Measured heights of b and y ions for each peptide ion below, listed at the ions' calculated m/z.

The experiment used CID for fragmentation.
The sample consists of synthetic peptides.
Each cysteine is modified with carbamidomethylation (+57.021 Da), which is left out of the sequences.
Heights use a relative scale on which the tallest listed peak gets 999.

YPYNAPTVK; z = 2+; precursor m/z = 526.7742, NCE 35
222.644:90 "y4++"
246.181:10 "y2"
261.123:120 "b2"
396.716:70 "y7++"
424.187:50 "b3"
444.282:160 "y4"
445.243:999 "y8++"
515.319:120 "y5"
538.230:10 "b4"
609.267:30 "b5"
629.362:210 "y6"
792.425:370 "y7"
807.367:20 "b7"
889.478:110 "y8"
906.436:30 "b8"

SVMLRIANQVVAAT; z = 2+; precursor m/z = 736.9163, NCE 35
262.140:12 "y3"
361.208:25 "y4"
460.277:25 "y5"
507.282:37 "b9++"
556.816:123 "b10++"
578.346:62 "y11++"
587.333:25 "b5"
588.335:49 "y6"
606.350:382 "b11++"
641.869:999 "b12++"
643.866:37 "y12++"
677.387:839 "b13++"
693.400:49 "y13++"
700.417:37 "b6"
702.378:37 "y7"
771.455:62 "b7"
885.497:37 "b8"
886.499:25 "y9"
1013.556:62 "b9"
1112.625:86 "b10"
1211.693:185 "b11"
1282.730:25 "b12"

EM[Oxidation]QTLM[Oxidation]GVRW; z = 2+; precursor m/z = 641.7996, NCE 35
205.097:70 "y1"
277.085:20 "b2"
361.198:999 "y2"
405.144:30 "b3"
439.731:20 "y7++"
460.267:70 "y3"
503.761:60 "y8++"
506.192:20 "b4"
517.288:410 "y4"
539.755:280 "b9++"
577.278:40 "y9++"
619.276:140 "b5"
664.324:390 "y5"
766.311:40 "b6"
777.408:170 "y6"
878.455:90 "y7"
922.401:220 "b8"
1006.514:70 "y8"
1078.502:30 "b9"

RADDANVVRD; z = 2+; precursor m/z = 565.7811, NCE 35
228.146:20 "b2"
343.172:310 "b3"
371.678:20 "b7++"
389.214:50 "y3"
394.698:10 "y7++"
452.212:10 "y8++"
458.199:769 "b4"
488.283:90 "y4"
499.262:819 "b9++"
529.237:40 "b5"
602.326:20 "y5"
643.279:90 "b6"
673.363:999 "y6"
742.348:200 "b7"
788.390:430 "y7"
841.416:160 "b8"
903.417:50 "y8"
974.454:60 "y9"

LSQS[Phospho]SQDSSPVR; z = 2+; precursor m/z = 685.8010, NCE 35
201.123:30 "b2"
274.187:20 "y2"
329.182:50 "b3"
371.240:999 "y3"
458.272:689 "y4"
496.180:30 "b4"
521.714:10 "y9++"
545.304:669 "y5"
583.212:60 "b5"
585.743:669 "y10++"
629.259:340 "y11++"
660.331:689 "y6"
711.271:120 "b6"
788.390:360 "y7"
826.298:350 "b7"
875.422:350 "y8"
913.330:130 "b8"
1000.362:200 "b9"
1042.420:370 "y9"
1196.483:170 "b11"

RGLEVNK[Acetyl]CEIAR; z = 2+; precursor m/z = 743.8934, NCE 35
246.156:50 "y2"
327.214:90 "b3"
359.240:340 "y3"
409.713:20 "y6++"
420.240:140 "b7++"
456.257:490 "b4"
488.283:110 "y4"
500.256:50 "b8++"
516.269:50 "y8++"
555.325:400 "b5"
564.777:90 "b9++"
621.319:70 "b10++"
637.332:40 "y10++"
648.313:150 "y5"
656.838:60 "b11++"
665.843:50 "y11++"
669.368:250 "b6"
818.419:160 "y6"
839.473:290 "b7"
932.462:200 "y7"
999.504:140 "b8"
1031.530:809 "y8"
1128.547:999 "b9"
1160.573:60 "y9"
1241.631:280 "b10"
1273.657:120 "y10"
1312.668:639 "b11"
1330.678:569 "y11"